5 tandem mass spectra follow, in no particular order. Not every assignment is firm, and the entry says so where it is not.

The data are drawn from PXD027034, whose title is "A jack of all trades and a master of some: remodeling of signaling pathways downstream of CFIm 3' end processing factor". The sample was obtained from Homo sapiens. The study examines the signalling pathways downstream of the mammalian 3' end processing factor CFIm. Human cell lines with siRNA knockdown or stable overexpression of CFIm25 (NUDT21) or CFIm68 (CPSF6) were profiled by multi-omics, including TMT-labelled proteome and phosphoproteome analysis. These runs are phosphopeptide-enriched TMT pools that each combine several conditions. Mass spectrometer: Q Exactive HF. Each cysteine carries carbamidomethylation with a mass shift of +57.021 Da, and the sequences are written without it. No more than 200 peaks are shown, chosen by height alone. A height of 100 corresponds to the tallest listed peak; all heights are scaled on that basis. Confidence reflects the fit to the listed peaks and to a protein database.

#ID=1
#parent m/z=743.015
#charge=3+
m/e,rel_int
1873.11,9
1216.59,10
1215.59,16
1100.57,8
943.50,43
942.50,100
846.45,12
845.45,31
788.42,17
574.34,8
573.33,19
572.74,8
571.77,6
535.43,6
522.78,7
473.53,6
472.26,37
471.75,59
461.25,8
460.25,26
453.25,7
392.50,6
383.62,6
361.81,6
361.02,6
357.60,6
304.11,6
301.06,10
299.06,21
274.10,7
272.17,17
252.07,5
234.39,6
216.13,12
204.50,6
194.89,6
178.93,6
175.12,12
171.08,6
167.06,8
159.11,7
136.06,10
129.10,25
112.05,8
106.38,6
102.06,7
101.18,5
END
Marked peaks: none
ID: unidentified

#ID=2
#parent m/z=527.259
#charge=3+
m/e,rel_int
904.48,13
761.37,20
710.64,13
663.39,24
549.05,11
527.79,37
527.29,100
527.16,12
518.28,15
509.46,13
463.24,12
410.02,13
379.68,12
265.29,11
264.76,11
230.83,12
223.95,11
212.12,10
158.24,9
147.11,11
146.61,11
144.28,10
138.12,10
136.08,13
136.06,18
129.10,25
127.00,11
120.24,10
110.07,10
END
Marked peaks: none
ID: no reliable match

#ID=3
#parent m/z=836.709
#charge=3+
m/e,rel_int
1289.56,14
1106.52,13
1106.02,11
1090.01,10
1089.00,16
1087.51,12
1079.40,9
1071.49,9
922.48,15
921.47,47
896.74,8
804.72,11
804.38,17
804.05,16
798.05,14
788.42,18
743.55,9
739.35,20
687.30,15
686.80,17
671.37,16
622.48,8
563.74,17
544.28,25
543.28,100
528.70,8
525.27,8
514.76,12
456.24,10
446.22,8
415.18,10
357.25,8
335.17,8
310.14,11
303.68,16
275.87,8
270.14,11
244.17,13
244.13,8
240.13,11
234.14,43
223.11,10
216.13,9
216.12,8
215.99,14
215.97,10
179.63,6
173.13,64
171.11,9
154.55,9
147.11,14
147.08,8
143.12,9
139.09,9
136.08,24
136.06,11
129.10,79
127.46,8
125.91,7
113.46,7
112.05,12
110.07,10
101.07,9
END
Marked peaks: none
ID: unknown

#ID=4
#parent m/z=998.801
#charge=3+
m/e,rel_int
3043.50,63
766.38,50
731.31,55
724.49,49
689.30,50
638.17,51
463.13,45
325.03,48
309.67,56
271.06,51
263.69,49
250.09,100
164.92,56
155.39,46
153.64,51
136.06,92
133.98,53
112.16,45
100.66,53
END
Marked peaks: none
ID: none found

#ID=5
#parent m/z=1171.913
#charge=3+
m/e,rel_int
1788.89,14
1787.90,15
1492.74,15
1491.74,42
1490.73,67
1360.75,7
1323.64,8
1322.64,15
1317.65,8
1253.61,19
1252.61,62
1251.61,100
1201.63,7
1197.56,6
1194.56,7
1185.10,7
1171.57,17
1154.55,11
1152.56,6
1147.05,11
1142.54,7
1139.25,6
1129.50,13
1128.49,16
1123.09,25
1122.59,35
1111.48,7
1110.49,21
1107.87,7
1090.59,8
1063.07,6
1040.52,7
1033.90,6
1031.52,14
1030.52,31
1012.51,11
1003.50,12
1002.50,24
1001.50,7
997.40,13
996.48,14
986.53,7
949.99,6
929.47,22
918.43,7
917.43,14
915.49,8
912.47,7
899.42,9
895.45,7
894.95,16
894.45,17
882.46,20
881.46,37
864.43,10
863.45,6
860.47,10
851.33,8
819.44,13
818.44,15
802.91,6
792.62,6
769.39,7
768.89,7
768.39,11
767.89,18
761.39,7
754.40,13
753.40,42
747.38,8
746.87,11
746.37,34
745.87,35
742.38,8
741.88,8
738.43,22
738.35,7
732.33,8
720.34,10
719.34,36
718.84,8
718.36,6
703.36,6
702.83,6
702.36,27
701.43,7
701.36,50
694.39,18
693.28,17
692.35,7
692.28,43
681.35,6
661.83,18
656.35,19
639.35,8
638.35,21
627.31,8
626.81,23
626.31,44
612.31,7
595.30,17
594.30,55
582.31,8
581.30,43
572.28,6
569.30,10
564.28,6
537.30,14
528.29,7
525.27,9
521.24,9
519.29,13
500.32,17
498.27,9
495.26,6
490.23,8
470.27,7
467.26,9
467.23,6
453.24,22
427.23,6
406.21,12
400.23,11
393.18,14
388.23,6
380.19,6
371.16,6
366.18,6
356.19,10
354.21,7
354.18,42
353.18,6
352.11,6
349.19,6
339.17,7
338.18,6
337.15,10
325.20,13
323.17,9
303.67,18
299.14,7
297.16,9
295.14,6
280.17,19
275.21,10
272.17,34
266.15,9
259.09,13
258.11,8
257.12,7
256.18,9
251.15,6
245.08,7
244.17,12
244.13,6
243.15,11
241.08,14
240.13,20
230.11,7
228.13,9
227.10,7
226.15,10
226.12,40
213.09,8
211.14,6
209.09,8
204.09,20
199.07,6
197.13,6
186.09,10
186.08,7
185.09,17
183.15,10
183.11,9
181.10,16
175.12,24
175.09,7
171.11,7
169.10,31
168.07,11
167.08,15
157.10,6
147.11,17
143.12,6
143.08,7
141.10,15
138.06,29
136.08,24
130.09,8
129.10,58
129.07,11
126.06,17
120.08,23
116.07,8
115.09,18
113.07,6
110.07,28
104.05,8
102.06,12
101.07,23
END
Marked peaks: none
ID: no confident match